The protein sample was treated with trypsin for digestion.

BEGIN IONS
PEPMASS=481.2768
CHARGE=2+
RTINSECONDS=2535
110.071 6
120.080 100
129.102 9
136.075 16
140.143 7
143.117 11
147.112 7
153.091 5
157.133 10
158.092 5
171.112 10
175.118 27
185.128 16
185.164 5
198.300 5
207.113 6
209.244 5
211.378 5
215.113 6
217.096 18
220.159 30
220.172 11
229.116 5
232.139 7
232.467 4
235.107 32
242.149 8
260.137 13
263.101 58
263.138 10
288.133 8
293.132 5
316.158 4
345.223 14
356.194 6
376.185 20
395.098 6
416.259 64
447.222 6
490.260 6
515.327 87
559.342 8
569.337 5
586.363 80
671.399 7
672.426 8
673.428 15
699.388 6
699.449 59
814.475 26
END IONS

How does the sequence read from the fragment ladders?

The precursor's neutral mass is 960.539 Da, given m/z 481.2768 and charge 2+.

y fragments, read from the C-terminus, starting with one water and one proton (19.018):
y1 175.118: +156.100 = R
y2 232.139: +57.021 = G
y3 345.223: +113.084 = L/I
y4 416.259: +71.036 = A
y5 515.327: +99.068 = V
y6 586.363: +71.036 = A
y7 699.449: +113.086 = L/I
y8 814.475: +115.026 = D
Final y -> MH+: 147.07 = F

b series, read from the N-terminus, beginning at a proton (1.007):
b2 263.101: +262.094 = possibly D + F, or M + M (order not shown)
b3 376.185: +113.084 = L/I
b4 447.222: +71.037 = A

The spectrum is assigned to FDLAVALGR, calculated mass 960.539 Da. Telling L from I takes more than these masses.

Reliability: secure
Peak identities: [(120.080, "imm F"), (143.117, "int AV-CO"), (157.133, "int LA-CO"), (158.092, "y1-NH3"), (171.112, "int AV"), (175.118, "y1"), (185.128, "int LA"), (215.113, "y2-NH3"), (229.116, "int DL"), (232.139, "y2"), (235.107, "a2"), (242.149, "int AVA"), (263.101, "b2"), (345.223, "y3"), (376.185, "b3"), (416.259, "y4"), (447.222, "b4"), (515.327, "y5"), (569.337, "y6-NH3"), (586.363, "y6"), (699.449, "y7"), (814.475, "y8")]